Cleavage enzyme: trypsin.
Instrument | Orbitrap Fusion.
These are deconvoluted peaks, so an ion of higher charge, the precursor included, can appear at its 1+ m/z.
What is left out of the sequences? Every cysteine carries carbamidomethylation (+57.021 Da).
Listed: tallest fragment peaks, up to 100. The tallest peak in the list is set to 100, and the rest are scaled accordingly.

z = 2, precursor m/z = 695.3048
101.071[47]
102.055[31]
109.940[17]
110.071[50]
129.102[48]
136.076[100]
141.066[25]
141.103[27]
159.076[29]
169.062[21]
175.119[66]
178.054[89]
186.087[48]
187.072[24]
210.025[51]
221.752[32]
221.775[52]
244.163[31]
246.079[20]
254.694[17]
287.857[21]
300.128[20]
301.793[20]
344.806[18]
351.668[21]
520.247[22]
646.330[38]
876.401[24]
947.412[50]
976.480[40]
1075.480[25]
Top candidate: GEQQADDGEVWR
Probability correct: 99%
Modified residues: none
Matched intensity: 30%
Backbone bonds with an ion: 5 of 11
Assigned peaks:
* 101.071 = Imm-Q
* 102.055 = Imm-E
* 159.076 = a2
* 169.062 = b2-H2O
* 175.119 = y1
* 187.072 = b2
* 646.330 = y5
* 947.412 = y8
* 1075.480 = y9